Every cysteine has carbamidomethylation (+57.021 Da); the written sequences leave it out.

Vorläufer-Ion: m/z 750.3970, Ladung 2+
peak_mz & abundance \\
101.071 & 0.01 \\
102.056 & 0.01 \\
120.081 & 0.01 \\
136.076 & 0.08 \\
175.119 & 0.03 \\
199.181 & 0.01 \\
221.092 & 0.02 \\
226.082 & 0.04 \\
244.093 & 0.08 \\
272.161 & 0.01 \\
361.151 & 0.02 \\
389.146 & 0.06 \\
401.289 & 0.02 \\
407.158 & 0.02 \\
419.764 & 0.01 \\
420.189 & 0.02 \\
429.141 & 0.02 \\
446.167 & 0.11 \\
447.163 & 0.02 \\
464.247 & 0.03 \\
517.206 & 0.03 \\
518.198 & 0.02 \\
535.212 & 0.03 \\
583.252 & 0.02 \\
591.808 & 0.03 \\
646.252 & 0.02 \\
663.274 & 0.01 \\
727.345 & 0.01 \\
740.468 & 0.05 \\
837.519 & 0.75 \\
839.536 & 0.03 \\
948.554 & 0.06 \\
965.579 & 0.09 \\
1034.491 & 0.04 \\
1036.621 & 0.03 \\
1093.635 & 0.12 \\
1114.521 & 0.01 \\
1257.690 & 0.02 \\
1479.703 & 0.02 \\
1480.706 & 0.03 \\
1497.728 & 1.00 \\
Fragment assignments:
- 101.07: immonium Q
- 102.06: a1
- 136.08: immonium Y
- 175.12: y1
- 221.09: YG internal
- 226.08: b2-H2O
- 244.09: b2
- 389.15: b3-H2O
- 401.29: y3
- 407.16: b3
- 420.19: YGAQ internal
- 446.17: b4-H2O
- 517.21: b5-H2O
- 535.21: b5
- 646.25: b6-NH3
- 663.27: b6
- 740.47: y6
- 837.52: y7
- 948.55: y8-NH3
- 965.58: y8
- 1036.62: y9
- 1093.64: y10
Putative IDs:
1. ENYGAQPPIELLR [0.99]
Modified residues: none
Calculated monoisotopic mass: 1498.7780 Da
Error: +1.0 ppm
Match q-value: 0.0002
Protein's organism: Drosophila melanogaster

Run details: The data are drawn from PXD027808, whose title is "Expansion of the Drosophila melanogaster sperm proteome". The sample material stems from Drosophila melanogaster. Conditions of this sample: strain: w1118; material: sperm from seminal vesicles; time: 7 days old; medium: cornmeal medium. Enzymatic digestion was performed using trypsin. The spectra were recorded on Q Exactive.